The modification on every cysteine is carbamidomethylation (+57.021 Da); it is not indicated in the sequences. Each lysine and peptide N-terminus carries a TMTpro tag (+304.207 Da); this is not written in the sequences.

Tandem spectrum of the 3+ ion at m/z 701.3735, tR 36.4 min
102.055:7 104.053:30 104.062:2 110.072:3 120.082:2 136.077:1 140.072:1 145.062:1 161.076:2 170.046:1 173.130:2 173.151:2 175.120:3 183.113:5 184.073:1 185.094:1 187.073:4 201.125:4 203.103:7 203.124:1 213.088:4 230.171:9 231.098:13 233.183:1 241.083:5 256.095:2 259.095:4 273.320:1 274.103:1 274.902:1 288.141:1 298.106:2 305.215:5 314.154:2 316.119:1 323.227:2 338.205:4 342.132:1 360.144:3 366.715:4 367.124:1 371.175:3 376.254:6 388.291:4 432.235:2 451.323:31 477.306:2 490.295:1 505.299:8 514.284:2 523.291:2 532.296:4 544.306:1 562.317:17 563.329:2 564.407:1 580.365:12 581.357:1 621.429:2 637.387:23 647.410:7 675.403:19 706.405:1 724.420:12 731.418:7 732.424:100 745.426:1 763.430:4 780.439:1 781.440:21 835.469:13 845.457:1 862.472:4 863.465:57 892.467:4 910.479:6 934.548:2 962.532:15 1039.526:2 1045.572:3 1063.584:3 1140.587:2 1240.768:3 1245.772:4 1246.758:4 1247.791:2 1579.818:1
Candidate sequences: {"AEGLGMVTEEGSGEK": "99%"}
Modified residues: only the fixed ones; Molecular formula: C76[13C]14H150N18[15N]4O32S; Theoretical neutral mass: 2101.0858 Da; Precursor error: +6.1 ppm; Explained intensity: 81%; Backbone bonds with an ion: 14 of 14; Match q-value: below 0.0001; Protein: Ryanodine receptor 2 (Ryr2, E9Q401); Taxon: Mus musculus; Neutral mass: 2101.099 Da; Order not shown by the fragments: none
Annotated peaks: 102.055 Imm-E, 104.053 Imm-M, 145.062 internal GS, 173.130 internal VT-CO, 183.113 internal VT-H2O, 187.073 internal EG, 201.125 internal VT, 203.103 internal TE-CO, 213.088 internal TE-H2O, 231.098 internal TE, 241.083 internal EE-H2O, 256.095 internal EGS-H2O, 259.095 internal EE, 274.103 internal EGS, 288.141 internal GMV, 305.215 intact tag, 342.132 internal TEE-H2O, 360.144 internal TEE, 376.254 b1, 451.323 y1, 477.306 a2, 505.299 b2, 544.306 b3-H2O, 562.317 b3, 580.365 y2, 637.387 y3, 647.410 a4, 675.403 b4, 706.405 y4-H2O, 724.420 y4, 732.424 b5, 763.430 y5-H2O, 781.440 y5, 835.469 a6, 845.457 b6-H2O, 863.465 b6, 892.467 y6-H2O, 910.479 y6, 962.532 b7, 1039.526 y7, 1045.572 b8-H2O, 1063.584 b8

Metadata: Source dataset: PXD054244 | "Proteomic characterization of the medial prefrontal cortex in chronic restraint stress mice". The sample material stems from Mus musculus. Recorded for this sample: material: medial prefrontal cortex. Protease used: trypsin. MS instrument: Orbitrap Fusion Lumos.